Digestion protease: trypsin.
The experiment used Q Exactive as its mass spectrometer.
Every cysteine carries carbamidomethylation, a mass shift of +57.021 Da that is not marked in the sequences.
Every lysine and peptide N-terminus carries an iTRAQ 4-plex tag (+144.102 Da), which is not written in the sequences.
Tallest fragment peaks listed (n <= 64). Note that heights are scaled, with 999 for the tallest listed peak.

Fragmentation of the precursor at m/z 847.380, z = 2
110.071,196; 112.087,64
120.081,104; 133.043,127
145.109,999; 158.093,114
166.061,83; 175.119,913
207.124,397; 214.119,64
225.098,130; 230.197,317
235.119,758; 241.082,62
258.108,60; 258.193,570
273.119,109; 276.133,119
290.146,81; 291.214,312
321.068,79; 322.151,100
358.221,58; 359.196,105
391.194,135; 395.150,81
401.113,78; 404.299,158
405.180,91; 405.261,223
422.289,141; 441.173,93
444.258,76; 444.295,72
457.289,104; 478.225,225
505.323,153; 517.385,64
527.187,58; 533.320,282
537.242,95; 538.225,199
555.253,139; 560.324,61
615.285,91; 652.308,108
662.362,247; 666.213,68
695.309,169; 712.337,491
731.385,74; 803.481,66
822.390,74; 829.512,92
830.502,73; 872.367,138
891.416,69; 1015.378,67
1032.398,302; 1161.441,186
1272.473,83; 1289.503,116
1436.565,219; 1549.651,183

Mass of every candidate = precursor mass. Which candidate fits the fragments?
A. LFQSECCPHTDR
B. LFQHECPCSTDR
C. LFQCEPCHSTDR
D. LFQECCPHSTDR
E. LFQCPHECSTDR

D = LFQECCPHSTDR. b and y ions matched in the spectrum: 9 for A, 10 for B, 13 for C, 16 for D and 10 for E.

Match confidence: 99%
Assigned peaks:
145.109	cleaved tag
175.119	y1
235.119	internal-PH
258.193	b1
712.337	y6
207.124	internal-PH-CO
230.197	a1
1032.398	y8
533.320	b3
662.362	b4
478.225	y4
405.261	b2
1436.565	y11
538.225	internal-PHSTD
110.071	imm. H
1161.441	y9
695.309	y6-NH3
505.323	a3
872.367	y7
391.194	y3
225.098	internal-HS
133.043	imm. C(cam)
276.133	internal-FQ
1289.503	y10
158.093	y1-NH3
273.119	y2-NH3
120.081	imm. F
322.151	internal-PHS
441.173	internal-HSTD
405.180	internal-FQE
615.285	y5
1272.473	y10-NH3
290.146	y2
395.150	internal-CPH
321.068	internal-CC
822.390	b5
1015.378	y8-NH3
112.087	imm. R-NH3
258.108	internal-QE